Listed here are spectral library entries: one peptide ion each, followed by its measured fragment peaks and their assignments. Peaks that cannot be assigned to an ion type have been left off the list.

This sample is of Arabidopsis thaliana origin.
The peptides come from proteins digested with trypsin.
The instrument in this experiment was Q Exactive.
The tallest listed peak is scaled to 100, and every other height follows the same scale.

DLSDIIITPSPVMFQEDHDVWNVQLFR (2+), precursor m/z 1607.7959
- 175.118 : 18% y1
- 197.128 : 5% int PV
- 201.123 : 12% a2
- 227.175 : 5% int II
- 229.117 : 10% b2
- 316.148 : 9% b3
- 322.185 : 7% y2
- 342.201 : 10% int DII
- 431.175 : 33% b4
- 516.264 : 23% a5
- 526.245 : 9% b5-H2O
- 544.258 : 58% b5
- 563.324 : 11% y4
- 639.333 : 9% b6-H2O
- 657.339 : 41% b6
- 770.426 : 17% b7
- 776.440 : 7% y6
- 871.476 : 15% b8
- 962.514 : 15% y7
- 1061.580 : 33% y8
- 1172.553 : 100% y19 2+
- 1176.612 : 10% y9
- 1223.071 : 77% y20 2+
- 1313.663 : 45% y10
- 1428.678 : 10% y11
- 1529.771 : 20% b14
- 1598.776 : 46% p-H2O 2+
ID confidence: confident

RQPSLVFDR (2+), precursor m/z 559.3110
- 157.108 : 20% y1-H2O
- 158.092 : 14% y1-NH3
- 175.119 : 100% y1
- 226.118 : 10% int QP
- 268.140 : 12% b2-NH3
- 273.119 : 12% y2-NH3
- 360.188 : 13% y6-NH3 2+
- 550.796 : 99% p-NH3 2+
- 582.331 : 10% b5
- 681.406 : 20% b6
- 833.454 : 39% y7
- 943.498 : 71% b8
- 961.506 : 47% y8
ID confidence: confident

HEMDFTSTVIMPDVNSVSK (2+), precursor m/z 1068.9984
- 147.113 : 5% y1
- 213.087 : 6% int PD
- 216.135 : 3% y2-H2O
- 234.145 : 18% y2
- 239.114 : 11% a2
- 249.098 : 11% b2-H2O
- 267.108 : 51% b2
- 312.155 : 7% int PDV
- 333.214 : 6% y3
- 380.138 : 14% b3-H2O
- 398.149 : 9% b3
- 420.244 : 11% y4
- 426.199 : 11% int PDVN
- 513.174 : 27% b4
- 534.288 : 17% y5
- 632.251 : 12% a5
- 633.356 : 22% y6
- 660.241 : 24% b5
- 743.274 : 12% b6-H2O
- 761.290 : 14% b6
- 830.314 : 8% b7-H2O
- 845.435 : 100% y8
- 848.320 : 9% b7
- 902.907 : 3% b16 2+
- 931.356 : 16% b8-H2O
- 949.374 : 15% b8
- 958.457 : 6% y9-H2O
- 976.474 : 64% y9
- 1030.426 : 29% b9-H2O
- 1048.436 : 38% b9
- 1059.990 : 37% p-H2O 2+
- 1089.554 : 50% y10
- 1133.524 : 3% a10
- 1143.514 : 7% b10-H2O
- 1161.518 : 69% b10
- 1188.628 : 20% y11
- 1264.567 : 4% a11
- 1274.549 : 8% b11-H2O
- 1292.563 : 75% b11
- 1376.708 : 31% y13
- 1477.754 : 28% y14
- 1624.813 : 23% y15
- 1739.857 : 15% y16
- 1870.897 : 40% y17
- 1903.838 : 6% b17
ID confidence: confident

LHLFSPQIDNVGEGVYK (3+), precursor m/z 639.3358
- 147.112 : 15% y1
- 201.123 : 5% int ID-CO
- 223.154 : 7% a2
- 226.118 : 20% int PQ
- 229.118 : 19% int ID
- 230.077 : 9% int DN
- 244.092 : 8% int GEG
- 251.149 : 46% b2
- 292.165 : 7% y2-H2O
- 310.175 : 32% y2
- 313.151 : 8% int SPQ
- 343.162 : 17% int IDN
- 348.198 : 8% b6 2+
- 364.234 : 34% b3
- 412.227 : 16% b7 2+
- 454.229 : 11% int PQID
- 466.265 : 19% y4
- 580.324 : 33% b5-H2O
- 598.335 : 62% b5
- 652.327 : 100% y6
- 745.865 : 11% b14-NH3 2+
- 751.399 : 22% y7
- 823.444 : 61% b7
- 865.439 : 35% y8
- 980.464 : 50% y9
- 1093.556 : 16% y10
ID confidence: confident